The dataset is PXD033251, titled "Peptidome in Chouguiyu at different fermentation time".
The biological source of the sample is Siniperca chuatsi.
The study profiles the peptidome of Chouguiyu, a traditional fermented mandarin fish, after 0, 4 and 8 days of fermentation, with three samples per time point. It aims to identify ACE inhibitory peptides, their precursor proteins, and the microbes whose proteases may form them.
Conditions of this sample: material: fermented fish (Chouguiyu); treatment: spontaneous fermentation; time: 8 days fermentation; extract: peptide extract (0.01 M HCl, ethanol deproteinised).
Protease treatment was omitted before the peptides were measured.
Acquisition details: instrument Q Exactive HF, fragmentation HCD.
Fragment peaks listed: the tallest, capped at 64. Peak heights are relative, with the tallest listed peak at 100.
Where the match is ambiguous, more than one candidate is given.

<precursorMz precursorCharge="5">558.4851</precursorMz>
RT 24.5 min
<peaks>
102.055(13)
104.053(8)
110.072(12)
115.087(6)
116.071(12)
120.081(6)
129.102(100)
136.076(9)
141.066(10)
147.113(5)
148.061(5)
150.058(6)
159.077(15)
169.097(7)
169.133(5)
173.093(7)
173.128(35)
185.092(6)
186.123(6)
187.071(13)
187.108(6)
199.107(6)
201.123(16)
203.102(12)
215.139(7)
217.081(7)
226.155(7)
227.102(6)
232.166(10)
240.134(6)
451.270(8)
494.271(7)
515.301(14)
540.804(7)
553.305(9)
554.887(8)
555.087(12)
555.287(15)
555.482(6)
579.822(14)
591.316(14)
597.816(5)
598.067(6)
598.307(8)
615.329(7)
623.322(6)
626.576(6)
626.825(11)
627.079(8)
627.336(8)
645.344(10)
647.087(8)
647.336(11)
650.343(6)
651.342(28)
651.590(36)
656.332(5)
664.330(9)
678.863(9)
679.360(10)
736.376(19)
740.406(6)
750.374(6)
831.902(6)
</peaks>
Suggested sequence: GEVDRKLAEKDEEMEQIKRNSQR
Chance of being right: 0.90
PTMs: none; Formula: C113H194N38O42S; Calculated monoisotopic mass: 2787.3934 Da; Error: -1.5 ppm; Explained intensity: 21%; Backbone bonds with an ion: 7 of 22; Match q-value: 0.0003
What each peak is:
451.270	y7(2+)
515.301	y8(2+)
579.822	y9(2+)
645.344	y10(2+)
831.902	y13(2+)
664.330	y16(3+)
187.071	b2
750.374	b13(2+)
159.077	a2
554.887	prec-H2O(5+)
555.087	prec-NH3(5+)
102.055	imm E
104.053	imm M
555.287	prec-NH3(5+) isotope